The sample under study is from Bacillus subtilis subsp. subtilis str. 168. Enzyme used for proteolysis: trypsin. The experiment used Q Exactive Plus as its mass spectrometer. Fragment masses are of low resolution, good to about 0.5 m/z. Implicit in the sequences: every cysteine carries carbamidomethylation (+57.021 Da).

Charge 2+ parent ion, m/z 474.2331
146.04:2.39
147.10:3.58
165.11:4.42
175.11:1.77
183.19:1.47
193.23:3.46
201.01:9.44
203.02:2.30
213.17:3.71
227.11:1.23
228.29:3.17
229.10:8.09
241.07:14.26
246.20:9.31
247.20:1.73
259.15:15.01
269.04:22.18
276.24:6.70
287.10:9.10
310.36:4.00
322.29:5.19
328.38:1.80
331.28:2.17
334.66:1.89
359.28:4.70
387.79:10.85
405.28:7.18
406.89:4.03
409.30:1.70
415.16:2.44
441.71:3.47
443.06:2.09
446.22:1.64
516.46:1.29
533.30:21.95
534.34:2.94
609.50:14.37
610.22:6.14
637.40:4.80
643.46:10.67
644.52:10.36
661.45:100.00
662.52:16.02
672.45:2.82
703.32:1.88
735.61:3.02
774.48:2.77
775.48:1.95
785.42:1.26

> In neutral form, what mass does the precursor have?
In daltons, 946.452, from (m/z − 1.00728) × 2.

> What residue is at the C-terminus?
R = arginine.

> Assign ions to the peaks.
276.24  y2 +TR
405.28  y3 +E
533.30  y4 +Q
661.45  y5 +Q
331.28  y5++
774.48  y6 +I
387.79  y6++
287.10  b2 +[Acetyl]-MI
415.16  b3 +Q
672.45  b5 +QE
643.46  y5-H2O
146.04  a1
259.15  a2 or y2-NH3
534.34  y4 M+1
662.52  y5 M+1

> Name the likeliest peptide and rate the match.
[Acetyl]-MIQQETR
Assignment confidence: 99%

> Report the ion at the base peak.
mz=661.45; ion=y5; description=the last 5 residues (QQETR), charge 1+

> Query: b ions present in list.
b2, b3 and b5.

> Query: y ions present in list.
y2, y3, y4, y5 and y6.